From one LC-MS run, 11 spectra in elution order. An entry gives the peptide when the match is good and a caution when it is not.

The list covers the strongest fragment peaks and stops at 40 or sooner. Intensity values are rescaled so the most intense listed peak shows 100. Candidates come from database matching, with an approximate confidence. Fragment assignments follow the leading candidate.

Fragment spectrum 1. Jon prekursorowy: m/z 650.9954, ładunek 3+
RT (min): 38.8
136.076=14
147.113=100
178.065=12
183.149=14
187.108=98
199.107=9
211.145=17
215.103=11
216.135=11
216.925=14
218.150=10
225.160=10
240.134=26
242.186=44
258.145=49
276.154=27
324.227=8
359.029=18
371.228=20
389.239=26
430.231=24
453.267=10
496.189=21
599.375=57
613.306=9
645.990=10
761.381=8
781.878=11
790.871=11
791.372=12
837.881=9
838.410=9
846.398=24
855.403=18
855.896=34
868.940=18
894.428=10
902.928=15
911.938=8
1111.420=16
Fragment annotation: no ion series assigned
First choice: no confident match

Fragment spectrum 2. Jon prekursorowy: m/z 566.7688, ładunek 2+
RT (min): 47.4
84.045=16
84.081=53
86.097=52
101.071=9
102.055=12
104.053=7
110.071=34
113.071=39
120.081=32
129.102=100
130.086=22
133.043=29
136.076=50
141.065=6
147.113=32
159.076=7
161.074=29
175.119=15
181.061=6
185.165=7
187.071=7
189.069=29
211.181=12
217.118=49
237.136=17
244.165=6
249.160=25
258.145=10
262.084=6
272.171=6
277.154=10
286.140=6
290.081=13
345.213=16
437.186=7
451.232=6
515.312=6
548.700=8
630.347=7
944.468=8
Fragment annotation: y2 +PT 217.118, y3 +K 345.213, y6 +DGL 630.347, y9 +ADQ 944.468, b2 +GM 189.069, y1-18 102.055, y5-18^2 249.160, a2 161.074, int(DGL) 286.140, Q-17 immonium 84.045, K-17 immonium 84.081, L/I immonium 86.097, Q immonium 101.071, M immonium 104.053
First choice: GMADQDGLKPT
P(correct): 99%
Modified residues: none
Calculated mass: 1131.5230 Da
Precursor error: +0.0 ppm
Bonds covered: 4 of 10
Peptide ends: one end was not made by the enzyme

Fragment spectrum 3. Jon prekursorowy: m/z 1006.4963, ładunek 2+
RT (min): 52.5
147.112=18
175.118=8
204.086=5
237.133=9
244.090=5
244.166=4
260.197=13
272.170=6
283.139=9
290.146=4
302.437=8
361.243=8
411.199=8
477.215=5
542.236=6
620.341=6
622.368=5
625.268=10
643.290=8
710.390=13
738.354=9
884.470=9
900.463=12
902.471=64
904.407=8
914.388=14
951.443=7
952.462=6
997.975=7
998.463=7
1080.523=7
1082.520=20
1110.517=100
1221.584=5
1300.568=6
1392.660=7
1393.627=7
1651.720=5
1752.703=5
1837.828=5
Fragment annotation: y1 +K 147.112, y2 +L 260.197, y3 +T 361.243, y5 +QM 620.341, y8 +PGQ 902.471, b8 914.388, b10 +PV 1110.517, b13 +PGQ 1392.660, b15 +QM 1651.720, y8-18 884.470, a10 1082.520, prec-17^2 997.975, int(PGQ) 283.139, int(PGQQ) 411.199, int(PGQQM) 542.236
First choice: [+26.0157]-SGQSEDRQPVPGQQMTLK
P(correct): 30%
Alternative assignments: something else (confidence 70%)

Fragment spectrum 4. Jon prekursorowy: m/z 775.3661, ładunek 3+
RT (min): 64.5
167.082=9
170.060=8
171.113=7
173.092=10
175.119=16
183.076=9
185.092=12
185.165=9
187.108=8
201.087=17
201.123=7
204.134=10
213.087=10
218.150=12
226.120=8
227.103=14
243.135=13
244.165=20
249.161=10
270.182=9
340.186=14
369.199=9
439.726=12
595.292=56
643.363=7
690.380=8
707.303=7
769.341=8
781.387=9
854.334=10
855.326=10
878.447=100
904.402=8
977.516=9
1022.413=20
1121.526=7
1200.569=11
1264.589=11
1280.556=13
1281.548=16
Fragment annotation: y1 +R 175.119, y3 +HG 369.199, y5 +PE 595.292, y7 +SV 781.387, y8 +P 878.447, y8^2 439.726, y9 +V 977.516, b2 +EA 201.087, b2-18 183.076, b7-18 769.341, a2 173.092, int(PS-18) 167.082, int(PS) 185.092, int(SV) 187.108, int(PE) 227.103, int(LE) 243.135
First choice: EALESQELC[+57.0215]GTEVPSVPEHGR
P(correct): 90%
Modified residues: carbamidomethylation on C9
Calculated mass: 2323.0750 Da
Precursor error: +0.6 ppm
Bonds covered: 7 of 20
Peptide ends: one end was not made by the enzyme

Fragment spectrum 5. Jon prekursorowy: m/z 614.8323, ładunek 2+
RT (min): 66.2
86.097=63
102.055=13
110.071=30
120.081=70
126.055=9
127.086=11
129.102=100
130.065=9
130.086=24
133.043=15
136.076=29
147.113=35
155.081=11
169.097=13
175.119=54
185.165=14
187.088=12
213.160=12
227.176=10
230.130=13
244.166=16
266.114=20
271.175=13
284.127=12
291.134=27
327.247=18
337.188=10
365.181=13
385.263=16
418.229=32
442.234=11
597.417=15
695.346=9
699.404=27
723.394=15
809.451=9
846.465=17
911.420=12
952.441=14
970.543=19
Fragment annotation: y1 +K 147.113, y4 +PSS 418.229, y7 +PLA 699.404, y8 +F 846.465, b3 +[+42.0106]-GPS 284.127, y1-18 129.102, y1-17 130.086, b3-18 266.114, b4-18 365.181, a2 169.097, L/I immonium 86.097, F immonium 120.081
First choice: [+42.0106]-GPSVFPLAPSSK
P(correct): 30%
Alternative assignments: something else (confidence 70%)

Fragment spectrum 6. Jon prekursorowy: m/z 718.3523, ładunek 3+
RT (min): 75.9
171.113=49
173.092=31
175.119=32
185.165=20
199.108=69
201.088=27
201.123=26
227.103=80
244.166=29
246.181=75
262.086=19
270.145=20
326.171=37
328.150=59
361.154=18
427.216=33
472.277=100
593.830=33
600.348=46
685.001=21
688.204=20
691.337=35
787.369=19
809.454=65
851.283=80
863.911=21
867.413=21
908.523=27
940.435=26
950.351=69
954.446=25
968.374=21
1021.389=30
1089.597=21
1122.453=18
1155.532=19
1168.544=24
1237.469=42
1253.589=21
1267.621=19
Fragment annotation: no ion series assigned
First choice: no reliable match

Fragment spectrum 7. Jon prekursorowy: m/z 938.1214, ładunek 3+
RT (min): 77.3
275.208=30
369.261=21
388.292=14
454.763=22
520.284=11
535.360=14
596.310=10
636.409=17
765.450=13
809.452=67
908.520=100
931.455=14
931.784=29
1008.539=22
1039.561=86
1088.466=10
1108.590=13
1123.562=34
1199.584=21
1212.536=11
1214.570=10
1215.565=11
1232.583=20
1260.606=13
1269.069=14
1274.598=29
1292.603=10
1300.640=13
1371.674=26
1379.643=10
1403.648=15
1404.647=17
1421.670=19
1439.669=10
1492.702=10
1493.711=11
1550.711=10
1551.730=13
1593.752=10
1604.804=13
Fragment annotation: y15 1493.711, b9 1008.539, b18^2 931.455, y14-18 1404.647, b11-18 1300.640, b12-18 1371.674, prec-18^3 931.784
First choice: TVSAKYAMRYFATVGGSASETN[+0.9840]IEEK selected as M+1
P(correct): 45%
Alternative assignments: TVSAKYAMRYFATVGGSASETNIEEK selected as M+2 (confidence 10%); something else (confidence 45%)
The extra dalton could be deamidation or an isotope peak.

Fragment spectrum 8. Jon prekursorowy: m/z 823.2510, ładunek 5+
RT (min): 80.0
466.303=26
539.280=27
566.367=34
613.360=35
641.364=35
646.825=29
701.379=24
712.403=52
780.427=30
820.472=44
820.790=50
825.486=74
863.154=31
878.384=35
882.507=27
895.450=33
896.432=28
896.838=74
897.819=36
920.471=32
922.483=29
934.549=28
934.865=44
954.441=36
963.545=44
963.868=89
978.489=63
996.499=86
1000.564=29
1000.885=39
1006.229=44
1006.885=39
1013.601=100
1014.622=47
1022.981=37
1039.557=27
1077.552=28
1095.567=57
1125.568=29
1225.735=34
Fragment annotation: y11 1225.735, y11^2 613.360, y23^3 820.790, y26^3 +LTQ 934.865, y27^3 +S 963.868, b5 466.303, b8 +QGE 780.427, b9 +D 895.450, b10 +T 996.499, b11 +V 1095.567, b10-18 978.489, b11-18 1077.552
First choice: VPVAVQGEDTVQSLTQGDGVAK[+42.0470]LSINTHPSQKPLSITVR
P(correct): 30%
Alternative assignments: something else (confidence 70%)

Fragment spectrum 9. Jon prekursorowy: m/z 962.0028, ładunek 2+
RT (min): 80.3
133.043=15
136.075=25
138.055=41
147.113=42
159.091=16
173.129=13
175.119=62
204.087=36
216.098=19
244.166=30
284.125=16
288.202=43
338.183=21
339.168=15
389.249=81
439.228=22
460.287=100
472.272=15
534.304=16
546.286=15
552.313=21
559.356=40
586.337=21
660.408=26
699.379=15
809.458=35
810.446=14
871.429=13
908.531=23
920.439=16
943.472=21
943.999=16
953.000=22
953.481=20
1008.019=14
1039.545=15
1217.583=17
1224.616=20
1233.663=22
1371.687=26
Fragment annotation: y1 +R 175.119, y2 +L 288.202, y3 +T 389.249, y4 +A 460.287, y5 +V 559.356, y6 +T 660.408, y11 1224.616, y12 +F 1371.687, b3 +SLH 338.183, b4 +T 439.228, b5 +L 552.313, b6 +F 699.379, b8 +GD 871.429, b5-18 534.304, a2 173.129, prec-18^2 953.000, prec-17^2 953.481
First choice: SLHTLFGDKLC[+47.9847]TVATLR
P(correct): 75%
Alternative assignments: something else (confidence 25%)

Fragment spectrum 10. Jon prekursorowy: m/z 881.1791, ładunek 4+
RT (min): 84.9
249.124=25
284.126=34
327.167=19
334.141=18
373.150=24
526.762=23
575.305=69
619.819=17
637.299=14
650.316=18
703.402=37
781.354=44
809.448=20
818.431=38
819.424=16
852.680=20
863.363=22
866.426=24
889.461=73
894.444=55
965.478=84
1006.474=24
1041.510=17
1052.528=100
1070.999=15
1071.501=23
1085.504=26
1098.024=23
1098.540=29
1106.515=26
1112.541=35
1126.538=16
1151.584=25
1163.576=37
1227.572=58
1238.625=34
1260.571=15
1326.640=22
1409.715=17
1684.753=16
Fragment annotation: no ion series assigned
First choice: none found

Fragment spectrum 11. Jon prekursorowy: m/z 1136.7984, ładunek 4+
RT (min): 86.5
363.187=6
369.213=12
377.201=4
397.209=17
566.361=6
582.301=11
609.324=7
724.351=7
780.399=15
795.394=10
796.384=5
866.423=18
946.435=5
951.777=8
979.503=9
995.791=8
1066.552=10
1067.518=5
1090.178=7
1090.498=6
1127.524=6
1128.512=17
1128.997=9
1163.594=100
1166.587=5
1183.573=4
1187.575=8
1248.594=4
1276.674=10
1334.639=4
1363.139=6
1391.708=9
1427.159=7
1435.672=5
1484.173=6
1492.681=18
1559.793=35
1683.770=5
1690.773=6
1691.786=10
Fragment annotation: y3 +ESK 363.187, y5 +FV 609.324, y6 +D 724.351, y7 +A 795.394, y8 +A 866.423, y9 +L 979.503, y10 +S 1066.552, y11 +P 1163.594, y11^2 582.301, y12 +L 1276.674, y13 +D 1391.708, y15 +PA 1559.793, y15^2 780.399, b22^2 1363.139, b24^3 +EM 995.791, b27^3 +PAD 1090.178, b9-17 1183.573, b24-18^2 1484.173, int(PSLA) 369.213, int(PADL) 397.209
First choice: LKEC[+57.0215]C[+57.0215]EK[+42.0470]PLLEKSHC[+57.0215]IAEVENDEMPADLPSLAADFVESK
P(correct): 10%
Alternative assignments: LK[+42.0470]EC[+57.0215]C[+57.0215]EKPLLEKSHC[+57.0215]IAEVENDEMPADLPSLAADFVESK (confidence 10%); LKEC[+57.0215]C[+57.0215]EKPLLEK[+42.0470]SHC[+57.0215]IAEVENDEMPADLPSLAADFVESK (confidence 10%); something else (confidence 70%)
The peaks do not settle the modification site.

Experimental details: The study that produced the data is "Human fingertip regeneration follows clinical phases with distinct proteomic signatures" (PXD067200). The material is from Homo sapiens. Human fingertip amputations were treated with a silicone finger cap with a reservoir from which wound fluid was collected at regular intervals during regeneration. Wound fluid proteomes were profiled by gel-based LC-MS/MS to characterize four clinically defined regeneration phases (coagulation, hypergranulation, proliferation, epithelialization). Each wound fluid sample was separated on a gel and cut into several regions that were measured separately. Experimental condition: material: wound fluid; clinical group: fingertip amputation wound; treatment: silicone finger cap. Protease used: trypsin. Note that the instrument was Q Exactive HF.